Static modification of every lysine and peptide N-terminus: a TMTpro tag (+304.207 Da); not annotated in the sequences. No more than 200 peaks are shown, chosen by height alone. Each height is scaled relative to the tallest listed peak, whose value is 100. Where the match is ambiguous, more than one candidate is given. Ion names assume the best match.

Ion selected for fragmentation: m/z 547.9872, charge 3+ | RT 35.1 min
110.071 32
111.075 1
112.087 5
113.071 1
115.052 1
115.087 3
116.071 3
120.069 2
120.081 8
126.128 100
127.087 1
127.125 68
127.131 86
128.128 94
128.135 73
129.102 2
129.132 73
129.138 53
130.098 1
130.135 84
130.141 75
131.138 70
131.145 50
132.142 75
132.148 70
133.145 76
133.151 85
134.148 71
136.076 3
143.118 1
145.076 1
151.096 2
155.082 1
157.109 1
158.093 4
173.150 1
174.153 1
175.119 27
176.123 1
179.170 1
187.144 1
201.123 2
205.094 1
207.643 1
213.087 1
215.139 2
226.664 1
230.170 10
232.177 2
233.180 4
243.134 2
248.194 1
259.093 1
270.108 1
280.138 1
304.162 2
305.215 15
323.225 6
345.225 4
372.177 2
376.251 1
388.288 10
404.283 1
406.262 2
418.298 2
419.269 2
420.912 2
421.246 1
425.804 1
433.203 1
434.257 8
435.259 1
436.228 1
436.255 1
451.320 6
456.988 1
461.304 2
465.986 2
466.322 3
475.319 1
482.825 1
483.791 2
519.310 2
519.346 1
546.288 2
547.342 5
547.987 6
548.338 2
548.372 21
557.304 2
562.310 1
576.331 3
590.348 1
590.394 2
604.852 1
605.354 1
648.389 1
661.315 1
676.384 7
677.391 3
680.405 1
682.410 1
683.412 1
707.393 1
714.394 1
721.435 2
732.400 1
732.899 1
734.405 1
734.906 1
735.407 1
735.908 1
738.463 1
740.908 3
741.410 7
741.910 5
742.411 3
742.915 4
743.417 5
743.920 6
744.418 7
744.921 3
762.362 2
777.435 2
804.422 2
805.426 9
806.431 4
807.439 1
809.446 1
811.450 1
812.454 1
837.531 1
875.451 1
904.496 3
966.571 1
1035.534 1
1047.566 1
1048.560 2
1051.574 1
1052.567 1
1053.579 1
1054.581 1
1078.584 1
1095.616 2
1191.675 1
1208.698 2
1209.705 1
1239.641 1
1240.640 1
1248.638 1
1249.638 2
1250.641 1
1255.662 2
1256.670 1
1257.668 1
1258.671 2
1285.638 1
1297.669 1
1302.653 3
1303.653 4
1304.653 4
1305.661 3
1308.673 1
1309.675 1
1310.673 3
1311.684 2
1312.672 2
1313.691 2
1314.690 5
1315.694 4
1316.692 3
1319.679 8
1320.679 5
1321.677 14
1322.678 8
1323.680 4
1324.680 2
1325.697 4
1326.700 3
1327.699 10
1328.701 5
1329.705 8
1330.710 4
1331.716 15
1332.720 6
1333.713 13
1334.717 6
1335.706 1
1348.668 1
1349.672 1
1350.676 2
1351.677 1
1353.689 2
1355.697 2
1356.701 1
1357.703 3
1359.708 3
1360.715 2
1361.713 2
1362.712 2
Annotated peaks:
112.09	immonium R-NH3
126.13	tag reporter
127.13	tag reporter
127.13	tag reporter
128.13	tag reporter
128.14	tag reporter
129.13	tag reporter
129.14	tag reporter
130.14	tag reporter
130.14	tag reporter
131.14	tag reporter
131.15	tag reporter
132.14	tag reporter
132.15	tag reporter
133.15	tag reporter
133.15	tag reporter
134.15	tag reporter
157.11	y1-H2O
158.09	y1-NH3
175.12	y1
176.12	y1 isotope
305.22	whole tag
406.26	a1
419.27	y4 2+
434.26	b1
435.26	b1 isotope
483.79	y5 2+
519.35	a2
547.99	prec 3+
590.39	y2-NH3
604.85	y7 2+
605.35	y7 2+ isotope
648.39	a3
676.38	b3
677.39	b3 isotope
721.44	y3-NH3
738.46	y3
777.44	a4
805.43	b4
806.43	b4 isotope
807.44	b4 2nd isotope
837.53	y4
904.50	b5
966.57	y5
1035.53	b6
1078.58	y6-NH3
1095.62	y6
1191.68	y7-NH3
1208.70	y7
1209.71	y7 isotope
Likeliest peptide: ELEEVMKR (0.99)
PTMs: only the fixed ones
Formula: C59[13C]14H126N14[15N]4O21S
Monoisotopic mass: 1640.9417 Da
Precursor mass error: -1.2 ppm
Share of listed intensity explained: 75%
Cleavages seen: 7 of 7
Species: Homo sapiens
Order not fixed by the main ion series: none

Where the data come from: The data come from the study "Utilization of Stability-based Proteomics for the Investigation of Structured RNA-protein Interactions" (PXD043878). This sample is of Homo sapiens origin. Sample conditions: strain: LNCaP; material: nuclear lysate. For digestion, trypsin was used. Tandem mass spectra were obtained on Orbitrap Exploris 480 by means of HCD fragmentation.